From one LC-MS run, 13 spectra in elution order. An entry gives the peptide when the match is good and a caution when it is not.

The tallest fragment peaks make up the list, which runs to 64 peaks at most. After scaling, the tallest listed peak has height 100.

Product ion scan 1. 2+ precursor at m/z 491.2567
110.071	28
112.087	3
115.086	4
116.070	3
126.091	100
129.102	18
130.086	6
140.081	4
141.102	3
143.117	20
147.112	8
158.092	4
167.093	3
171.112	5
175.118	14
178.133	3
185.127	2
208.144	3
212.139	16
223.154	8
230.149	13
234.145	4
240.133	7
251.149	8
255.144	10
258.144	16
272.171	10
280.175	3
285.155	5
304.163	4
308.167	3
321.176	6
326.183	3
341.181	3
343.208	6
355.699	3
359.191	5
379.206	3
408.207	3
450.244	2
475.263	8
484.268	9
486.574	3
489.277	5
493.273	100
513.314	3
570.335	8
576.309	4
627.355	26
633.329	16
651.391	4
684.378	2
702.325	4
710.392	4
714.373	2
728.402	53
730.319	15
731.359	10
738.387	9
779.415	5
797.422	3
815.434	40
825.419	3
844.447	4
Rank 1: not identified
Measured neutral mass: 980.499 Da

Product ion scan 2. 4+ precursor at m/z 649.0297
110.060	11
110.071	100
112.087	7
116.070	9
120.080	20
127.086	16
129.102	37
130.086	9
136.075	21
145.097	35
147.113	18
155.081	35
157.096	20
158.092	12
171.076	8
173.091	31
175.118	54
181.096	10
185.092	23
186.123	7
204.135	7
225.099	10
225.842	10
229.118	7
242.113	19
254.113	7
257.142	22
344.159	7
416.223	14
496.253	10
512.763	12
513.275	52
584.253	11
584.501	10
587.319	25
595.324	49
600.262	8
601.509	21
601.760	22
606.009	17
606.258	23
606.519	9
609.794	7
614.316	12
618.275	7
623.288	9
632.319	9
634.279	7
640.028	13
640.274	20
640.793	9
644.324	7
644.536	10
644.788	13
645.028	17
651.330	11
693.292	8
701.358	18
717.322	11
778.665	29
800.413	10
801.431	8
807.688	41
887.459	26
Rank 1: ATSPSSSVSGDFDDGHHSVSTPGPSR, carrying a sodium ion in place of a proton (+21.982 Da) at an undetermined site
Conf.: 90%
Measured neutral mass: 2592.090 Da
Annotation:
110.071 → Imm-H
175.118 → y1+
513.275 → y5+
807.688 → y24+++
145.097 → a2+
155.081 → b2-H2O+
173.091 → b2+
778.665 → y23+++
887.459 → y9+
606.258 → y24++++ isotope
185.092 → int SP
257.142 → y5++
157.096 → int SP-CO
120.080 → Imm-F
242.113 → b3-H2O+
701.358 → y7+
606.009 → y24++++
416.223 → y4+
644.788 → parent-NH3++++
512.763 → y10++
614.316 → y6+
158.092 → y1-NH3+
717.322 → y21+++
584.253 → y23++++
644.536 → parent-H2O++++
800.413 → y8+
584.501 → y23++++ isotope
225.099 → int HS
496.253 → y5-NH3+
600.262 → b7-H2O+
112.087 → Imm-R-NH3
609.794 → y12++
618.275 → b7+

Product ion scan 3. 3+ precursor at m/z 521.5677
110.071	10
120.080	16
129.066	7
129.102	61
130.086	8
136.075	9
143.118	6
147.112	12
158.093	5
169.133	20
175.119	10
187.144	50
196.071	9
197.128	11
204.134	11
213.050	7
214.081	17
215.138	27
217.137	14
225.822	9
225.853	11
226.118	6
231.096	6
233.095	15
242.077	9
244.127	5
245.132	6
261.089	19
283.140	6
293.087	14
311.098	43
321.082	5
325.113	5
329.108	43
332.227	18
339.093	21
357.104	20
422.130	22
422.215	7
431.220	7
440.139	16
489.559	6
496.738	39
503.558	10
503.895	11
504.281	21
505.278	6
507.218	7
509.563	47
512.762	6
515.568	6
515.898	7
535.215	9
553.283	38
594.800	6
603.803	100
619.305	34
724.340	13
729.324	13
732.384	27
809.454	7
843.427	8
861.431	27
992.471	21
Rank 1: DD(-18.01)GSTLMEIDGDKGK
Conf.: 65%
Other candidates: DDGS(-18.01)TLMEIDGDKGK (confidence 10%); D(-18.01)DGSTLMEIDGDKGK (confidence 10%)
Measured neutral mass: 1561.681 Da
Annotation under the best match:
603.803 → y11++
129.102 → y1-H2O+
187.144 → int TL-CO
329.108 → a4+
496.738 → y9++
553.283 → y10++
619.305 → y6+
732.384 → y7+
861.431 → y8+
215.138 → int TL
504.281 → y5+
992.471 → y9+
339.093 → b4-H2O+
357.104 → b4+
261.089 → int ME
332.227 → y3+
440.139 → b5-H2O+
233.095 → int ME-CO
217.137 → int LM-CO
724.340 → y14++
147.112 → y1+
204.134 → y2+
197.128 → int TL-H2O
242.077 → a3+
130.086 → y1-NH3+
843.427 → y8-H2O+
431.220 → y8++
213.050 → b2+
422.215 → y8-H2O++
515.898 → parent-NH3+++
245.132 → int LM
594.800 → y11-H2O++
515.568 → parent-H2O+++
244.127 → y5-NH3++

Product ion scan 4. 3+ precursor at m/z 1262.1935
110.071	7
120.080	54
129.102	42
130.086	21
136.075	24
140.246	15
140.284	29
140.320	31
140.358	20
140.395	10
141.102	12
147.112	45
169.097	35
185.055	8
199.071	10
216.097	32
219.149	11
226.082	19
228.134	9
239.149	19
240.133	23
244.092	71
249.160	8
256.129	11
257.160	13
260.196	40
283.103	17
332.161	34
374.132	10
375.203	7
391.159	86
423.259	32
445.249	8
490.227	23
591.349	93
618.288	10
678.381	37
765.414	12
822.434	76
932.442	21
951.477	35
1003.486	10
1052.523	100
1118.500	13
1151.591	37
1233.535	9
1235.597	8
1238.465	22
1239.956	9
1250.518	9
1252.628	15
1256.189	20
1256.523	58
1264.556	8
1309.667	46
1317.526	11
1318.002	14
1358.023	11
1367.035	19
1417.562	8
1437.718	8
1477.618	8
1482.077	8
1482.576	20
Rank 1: NEFVQKGEADDEDDDEDGQD(-18.01)NQGTVTEGSSPAYLK
Conf.: 15%
Other candidates: NEFVQKGEADDEDD(-18.01)DEDGQDNQGTVTEGSSPAYLK (confidence 15%); NEFVQKGEADDEDDD(-18.01)EDGQDNQGTVTEGSSPAYLK (confidence 15%); NEFVQKGEADDEDDDED(-18.01)GQDNQGTVTEGSSPAYLK (confidence 15%)
Measured neutral mass: 3783.559 Da
Annotation under the best match:
1052.523 → y10+
591.349 → y5+
391.159 → b3+
822.434 → y8+
244.092 → b2+
1256.523 → parent-NH3+++
120.080 → Imm-F
1309.667 → y13+
147.112 → y1+
129.102 → y1-H2O+
260.196 → y2+
678.381 → y6+
1151.591 → y11+
951.477 → y9+
169.097 → int PA
332.161 → int PAY
216.097 → a2+
423.259 → y3+
136.075 → Imm-Y
490.227 → b4+
1238.465 → b22++
932.442 → b8+
130.086 → y1-NH3+
1482.576 → y28-H2O++
1256.189 → parent-H2O+++
1367.035 → b25++
226.082 → b2-H2O+
283.103 → int GQD(-18.01)
1252.628 → y12+
1118.500 → b10+
257.160 → int QK
141.102 → int PA-CO
765.414 → y7+
1358.023 → b25-H2O++
256.129 → int SPA
1003.486 → b9+
618.288 → b5+
374.132 → b3-NH3+
228.134 → int VQ
1233.535 → b11+
1437.718 → y14+
1482.077 → b27++
1417.562 → b26++
375.203 → int FVQ

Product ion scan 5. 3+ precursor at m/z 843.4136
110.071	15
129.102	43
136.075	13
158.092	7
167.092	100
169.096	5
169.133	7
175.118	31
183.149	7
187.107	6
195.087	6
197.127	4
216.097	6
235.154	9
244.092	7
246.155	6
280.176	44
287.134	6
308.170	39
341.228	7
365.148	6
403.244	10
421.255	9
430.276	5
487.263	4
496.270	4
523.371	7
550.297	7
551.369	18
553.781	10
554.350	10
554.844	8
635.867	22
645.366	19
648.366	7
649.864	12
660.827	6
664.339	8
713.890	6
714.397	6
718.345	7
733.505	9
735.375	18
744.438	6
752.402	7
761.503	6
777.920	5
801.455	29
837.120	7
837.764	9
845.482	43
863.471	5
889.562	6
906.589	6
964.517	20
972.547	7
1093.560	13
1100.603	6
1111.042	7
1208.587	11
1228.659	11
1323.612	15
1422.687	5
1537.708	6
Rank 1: H(+57.02)IIENAKQDVDDEYGVSQALAR
Conf.: 45%
Other candidates: (+57.02)-HIIENAKQDVDDEYGVSQALAR (confidence 45%)
Measured neutral mass: 2527.219 Da
Annotation under the best match:
167.092 → a1+
280.176 → a2+
308.170 → b2+
175.118 → y1+
801.455 → y8+
964.517 → y9+
645.366 → y6+
735.375 → b6+
1323.612 → y12+
110.071 → Imm-H
136.075 → Imm-Y
1093.560 → y10+
1208.587 → y11+
553.781 → b9++
403.244 → b3-H2O+
421.255 → b3+
664.339 → b5+
550.297 → b4+
341.228 → y3-H2O+
718.345 → b12++
1111.042 → y20++
244.092 → int EN
158.092 → y1-NH3+
187.107 → int VS
216.097 → int SQ
744.438 → y7+
660.827 → b11++
1537.708 → y14+
246.155 → y2+
287.134 → int SQA
1422.687 → y13+
430.276 → y4+
863.471 → b7+
169.096 → int VS-H2O
487.263 → b8-H2O++
496.270 → b8++

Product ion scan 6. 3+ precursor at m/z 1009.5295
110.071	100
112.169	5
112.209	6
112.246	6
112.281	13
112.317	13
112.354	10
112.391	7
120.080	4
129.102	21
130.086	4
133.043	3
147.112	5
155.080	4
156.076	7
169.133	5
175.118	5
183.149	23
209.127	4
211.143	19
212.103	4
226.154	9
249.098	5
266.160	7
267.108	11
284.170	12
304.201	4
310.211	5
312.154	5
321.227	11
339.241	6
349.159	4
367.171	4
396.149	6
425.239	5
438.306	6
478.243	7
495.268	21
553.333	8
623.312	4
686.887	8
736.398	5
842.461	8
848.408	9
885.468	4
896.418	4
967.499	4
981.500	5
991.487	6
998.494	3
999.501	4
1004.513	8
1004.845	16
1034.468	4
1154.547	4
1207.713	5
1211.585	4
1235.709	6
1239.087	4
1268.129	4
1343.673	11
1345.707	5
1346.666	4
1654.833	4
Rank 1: RKPD(-18.01)GTTTLGLLHPVDPIVGEPGYC(+57.02)PVR
Conf.: 10%
Other candidates: RKPDGTTT(-18.01)LGLLHPVDPIVGEPGYC(+57.02)PVR (confidence 10%); RKPDGTT(-18.01)TLGLLHPVDPIVGEPGYC(+57.02)PVR (confidence 10%); RKPDGT(-18.01)TTLGLLHPVDPIVGEPGYC(+57.02)PVR (confidence 10%)
Measured neutral mass: 3025.567 Da
Annotation under the best match:
110.071 → Imm-H
1343.673 → y12+
848.408 → y7+
842.461 → b16++
686.887 → b13++
1235.709 → b12+
175.118 → y1+
312.154 → int PVD
1207.713 → a12+
310.211 → int PIV
425.239 → int VDPI
1034.468 → y9+
1654.833 → y15+
133.043 → Imm-C(cam)

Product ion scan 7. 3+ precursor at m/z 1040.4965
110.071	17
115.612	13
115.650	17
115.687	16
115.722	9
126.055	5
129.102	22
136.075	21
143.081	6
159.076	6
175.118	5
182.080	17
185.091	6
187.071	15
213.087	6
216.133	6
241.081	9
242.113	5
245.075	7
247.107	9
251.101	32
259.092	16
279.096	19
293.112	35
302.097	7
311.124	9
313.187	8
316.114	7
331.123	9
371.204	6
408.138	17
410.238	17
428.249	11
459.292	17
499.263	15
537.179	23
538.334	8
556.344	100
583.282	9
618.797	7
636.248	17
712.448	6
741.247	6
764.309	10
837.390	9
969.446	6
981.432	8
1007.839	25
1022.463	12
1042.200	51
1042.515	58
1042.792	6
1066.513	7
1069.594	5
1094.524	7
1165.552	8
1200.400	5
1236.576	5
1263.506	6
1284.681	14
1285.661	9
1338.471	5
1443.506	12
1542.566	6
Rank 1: VDRQPS(+79.97)GDSGLAAETSAISQDLEGVPPSKK
Conf.: 70%
Other candidates: VDRQPSGDS(+79.97)GLAAETSAISQDLEGVPPSKK (confidence 15%)
Measured neutral mass: 3118.468 Da
Annotation under the best match:
556.344 → y5+
1007.839 → parent-H3PO4+++
129.102 → y1-H2O+
410.238 → int PPSK
459.292 → y4+
499.263 → b4+
1284.681 → y12+
331.123 → int SQD
837.390 → b8-H3PO4+
583.282 → b12-H3PO4++
313.187 → int PSK
981.432 → b10-H3PO4+
1165.552 → b12-H3PO4+
538.334 → y5-H2O+
1094.524 → b11-H3PO4+
618.797 → b13-H3PO4++
371.204 → b3+
1069.594 → y10+

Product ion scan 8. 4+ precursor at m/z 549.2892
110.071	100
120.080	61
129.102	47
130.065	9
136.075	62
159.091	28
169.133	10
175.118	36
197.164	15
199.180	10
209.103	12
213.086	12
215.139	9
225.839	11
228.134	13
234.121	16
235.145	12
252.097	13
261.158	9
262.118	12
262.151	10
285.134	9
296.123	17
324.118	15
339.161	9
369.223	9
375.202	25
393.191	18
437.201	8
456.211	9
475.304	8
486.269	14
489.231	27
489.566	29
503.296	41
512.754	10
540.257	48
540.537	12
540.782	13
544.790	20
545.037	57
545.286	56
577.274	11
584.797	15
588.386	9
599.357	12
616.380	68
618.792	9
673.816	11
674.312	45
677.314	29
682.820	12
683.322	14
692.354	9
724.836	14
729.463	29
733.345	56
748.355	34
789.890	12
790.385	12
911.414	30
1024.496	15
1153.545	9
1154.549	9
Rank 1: KLNFLITQT(-18.01)ELYAHFMSR
Conf.: 85%
Calculated mass: 2193.1405 Da | Precursor mass error: -5.8 ppm | Explained intensity: 81% | Bonds covered: 14 of 17 | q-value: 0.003 | Measured neutral mass: 2193.128 Da
Annotation:
110.071 → Imm-H
616.380 → b5+
136.075 → Imm-Y
120.080 → Imm-F
545.037 → parent-NH3++++
545.286 → parent-NH3++++ isotope
733.345 → y12++
540.257 → y4+
674.312 → y11-NH3++
503.296 → b4+
175.118 → y1+
748.355 → y6+
911.414 → y7+
677.314 → y5+
729.463 → b6+
489.566 → y12+++ isotope
489.231 → y12+++
375.202 → int LNF
544.790 → parent-H2O++++
393.191 → y3+
1024.496 → y8+
683.322 → y11++ isotope
486.269 → b4-NH3+
724.836 → y12-NH3++
228.134 → int LN
790.385 → y13++ isotope
262.118 → y4-NH3++
599.357 → b5-NH3+
209.103 → int AH
682.820 → y11++
213.086 → int T(-18.01)E
789.890 → y13++
577.274 → y9++
673.816 → y11-H2O++
512.754 → y8++
262.151 → y2+
215.139 → int IT
588.386 → a5+
456.211 → y7++
261.158 → int FL
339.161 → y5++
618.792 → y10++
1154.549 → y9+ isotope
285.134 → int HF
1153.545 → y9+
475.304 → a4+

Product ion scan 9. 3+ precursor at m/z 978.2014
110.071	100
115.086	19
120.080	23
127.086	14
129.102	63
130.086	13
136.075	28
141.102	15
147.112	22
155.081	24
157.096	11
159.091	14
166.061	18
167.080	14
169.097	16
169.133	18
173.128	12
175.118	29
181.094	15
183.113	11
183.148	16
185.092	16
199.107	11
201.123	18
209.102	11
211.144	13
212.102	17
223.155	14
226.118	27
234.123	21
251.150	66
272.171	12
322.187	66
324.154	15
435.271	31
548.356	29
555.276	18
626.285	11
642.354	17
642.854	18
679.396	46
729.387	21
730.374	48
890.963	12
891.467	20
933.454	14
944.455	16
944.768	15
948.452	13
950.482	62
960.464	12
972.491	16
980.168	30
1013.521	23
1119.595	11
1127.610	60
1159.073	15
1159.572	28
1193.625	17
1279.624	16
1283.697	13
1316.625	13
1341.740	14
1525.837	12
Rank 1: LHALLMPPEPIIINHVISVDPN(+0.98)DQKK
Conf.: 55%
Other candidates: LHALLMPPEPIIINHVISVDPNDQ(+0.98)KK (confidence 15%); LHALLMPPEPIIIN(+0.98)HVISVDPNDQKK (confidence 10%)
Measured neutral mass: 2931.582 Da
Annotation under the best match:
110.071 → Imm-H
251.150 → b2+
322.187 → b3+
129.102 → y1-H2O+
1127.610 → y20++
730.374 → y6+
679.396 → b6+
435.271 → b4+
548.356 → b5+
147.112 → y1+
944.455 → y8+
324.154 → int PPE
1341.740 → y24++
223.155 → a2+
130.086 → y1-NH3+

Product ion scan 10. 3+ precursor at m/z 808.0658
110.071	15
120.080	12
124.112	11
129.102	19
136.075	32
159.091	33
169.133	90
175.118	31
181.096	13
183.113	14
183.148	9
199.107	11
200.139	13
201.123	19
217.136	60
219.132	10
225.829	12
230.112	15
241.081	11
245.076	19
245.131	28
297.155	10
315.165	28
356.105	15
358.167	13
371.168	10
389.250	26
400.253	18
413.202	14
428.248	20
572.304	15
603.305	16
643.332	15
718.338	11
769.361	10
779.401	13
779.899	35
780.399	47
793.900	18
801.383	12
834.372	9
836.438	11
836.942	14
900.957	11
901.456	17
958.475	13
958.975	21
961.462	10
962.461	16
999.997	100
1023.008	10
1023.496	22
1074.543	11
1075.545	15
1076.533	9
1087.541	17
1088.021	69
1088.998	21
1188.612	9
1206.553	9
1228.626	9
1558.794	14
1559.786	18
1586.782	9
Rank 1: unidentified
Measured neutral mass: 2421.176 Da

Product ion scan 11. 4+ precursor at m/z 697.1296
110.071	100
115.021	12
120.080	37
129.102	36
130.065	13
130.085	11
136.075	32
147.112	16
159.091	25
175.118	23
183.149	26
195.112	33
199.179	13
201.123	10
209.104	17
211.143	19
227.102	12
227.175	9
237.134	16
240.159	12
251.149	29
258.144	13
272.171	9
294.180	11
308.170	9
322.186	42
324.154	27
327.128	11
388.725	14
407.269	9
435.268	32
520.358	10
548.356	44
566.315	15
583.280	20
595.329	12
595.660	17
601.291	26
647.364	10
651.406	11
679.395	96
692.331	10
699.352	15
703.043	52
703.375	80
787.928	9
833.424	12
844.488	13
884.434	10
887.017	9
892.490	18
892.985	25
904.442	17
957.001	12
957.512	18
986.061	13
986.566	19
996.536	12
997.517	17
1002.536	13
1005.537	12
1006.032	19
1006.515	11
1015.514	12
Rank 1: no peptide assigned
Measured neutral mass: 2784.489 Da

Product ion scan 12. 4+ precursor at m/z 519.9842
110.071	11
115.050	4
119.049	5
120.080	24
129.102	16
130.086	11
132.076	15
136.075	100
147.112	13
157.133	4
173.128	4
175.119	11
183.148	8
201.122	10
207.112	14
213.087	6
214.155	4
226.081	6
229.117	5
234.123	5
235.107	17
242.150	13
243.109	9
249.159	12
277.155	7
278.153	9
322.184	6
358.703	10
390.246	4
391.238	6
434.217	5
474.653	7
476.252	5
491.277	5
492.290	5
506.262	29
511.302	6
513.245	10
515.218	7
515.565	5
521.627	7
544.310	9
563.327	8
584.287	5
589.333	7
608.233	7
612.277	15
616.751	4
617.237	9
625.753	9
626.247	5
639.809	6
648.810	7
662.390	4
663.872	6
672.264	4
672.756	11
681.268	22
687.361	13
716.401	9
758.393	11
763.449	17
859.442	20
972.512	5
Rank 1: NQPDYYEVVSQPIDLMK with a calcium ion in place of two protons (+37.947 Da); the site is not settled
Conf.: 40%
Measured neutral mass: 2075.908 Da
Annotation:
136.075 → Imm-Y
506.262 → y4+
129.102 → y1-H2O+
147.112 → y1+
130.086 → y1-NH3+
358.703 → y6++
716.401 → y6+
278.153 → y2+
243.109 → b2+
648.810 → y11++
391.238 → y3+
226.081 → b2-NH3+
639.809 → y11-H2O++

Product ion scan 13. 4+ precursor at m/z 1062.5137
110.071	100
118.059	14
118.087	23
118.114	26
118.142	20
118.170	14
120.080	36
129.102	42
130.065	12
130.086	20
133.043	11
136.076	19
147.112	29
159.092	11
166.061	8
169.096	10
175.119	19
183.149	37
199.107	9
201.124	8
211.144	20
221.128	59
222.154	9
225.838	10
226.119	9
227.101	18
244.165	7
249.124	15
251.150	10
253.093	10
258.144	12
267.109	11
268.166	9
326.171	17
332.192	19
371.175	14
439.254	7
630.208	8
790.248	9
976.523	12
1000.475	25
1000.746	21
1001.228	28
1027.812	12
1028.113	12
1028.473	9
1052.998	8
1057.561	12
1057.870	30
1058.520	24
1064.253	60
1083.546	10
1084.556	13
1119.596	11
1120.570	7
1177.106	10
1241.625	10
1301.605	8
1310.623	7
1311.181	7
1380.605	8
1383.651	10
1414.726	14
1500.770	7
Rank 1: TFPLC(+57.02)FDDHDPAVIHEN(+0.98)ASQPEVLVPIRLDMEIDGQK
Conf.: 75%
Other candidates: TFPLC(+57.02)FDDHDPAVIHENASQ(+0.98)PEVLVPIRLDMEIDGQK (confidence 5%)
Measured neutral mass: 4246.026 Da
Annotation under the best match:
110.071 → Imm-H
221.128 → a2+
129.102 → y1-H2O+
120.080 → Imm-F
147.112 → y1+
130.086 → y1-NH3+
332.192 → y3+
326.171 → int PEV
249.124 → b2+
1414.726 → y12+
371.175 → int PLC(+57.02)
1084.556 → y29+++
258.144 → y2-NH3+
976.523 → y17++
133.043 → Imm-C(cam)
1119.596 → y20++
1177.106 → y21++
1241.625 → y22++
268.166 → int PAV
439.254 → int PEVL

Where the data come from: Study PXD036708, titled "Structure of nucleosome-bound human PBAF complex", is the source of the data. The sample was prepared from Homo sapiens. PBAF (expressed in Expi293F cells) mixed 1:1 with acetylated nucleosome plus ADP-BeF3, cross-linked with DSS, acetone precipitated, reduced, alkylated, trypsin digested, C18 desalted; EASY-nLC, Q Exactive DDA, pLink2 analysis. Experimental condition: strain: Expi293F; material: purified recombinant PBAF complex bound to acetylated nucleosome; treatment: DSS cross-linking with ADP-BeF3. Digestion protease: trypsin. Spectra were acquired by HCD fragmentation; the instrument was Q Exactive.